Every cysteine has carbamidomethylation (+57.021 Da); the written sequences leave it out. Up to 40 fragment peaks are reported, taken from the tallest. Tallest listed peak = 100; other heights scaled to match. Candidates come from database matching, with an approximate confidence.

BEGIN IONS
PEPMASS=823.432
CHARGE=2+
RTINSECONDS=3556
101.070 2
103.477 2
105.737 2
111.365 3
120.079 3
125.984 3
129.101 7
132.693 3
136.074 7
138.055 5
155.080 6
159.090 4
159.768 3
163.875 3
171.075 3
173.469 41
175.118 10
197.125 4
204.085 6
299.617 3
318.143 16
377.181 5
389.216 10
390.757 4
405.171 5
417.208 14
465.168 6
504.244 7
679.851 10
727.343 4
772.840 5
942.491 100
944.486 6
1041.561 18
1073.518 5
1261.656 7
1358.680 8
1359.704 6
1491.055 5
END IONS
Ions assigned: imm. Q at 101.070 | imm. Y at 136.074 | PG internal at 155.080 | y1 at 175.118 | VP internal at 197.125 | PGY internal at 318.143 | SPGY internal at 405.171 | PGYV internal at 417.208 | y12 2+ at 679.851 | y8 at 942.491 | y9 at 1041.561 | y11 at 1261.656 | b13 at 1358.680
Match: ISSPGYVPSQQDVLR (90%)
PTMs: none
Chemical formula: C72H116N20O24
Explained intensity: 57%
Backbone bonds with an ion: 6 of 14
Observed mass: 1644.849 Da

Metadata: The biological material was derived from Labeo rohita. Sample details: material: intestine tissue; treatment: vehicle (PBS injection); time: 48 hours post infection. Protease: trypsin. Instrument: Orbitrap Fusion (fragmentation by HCD).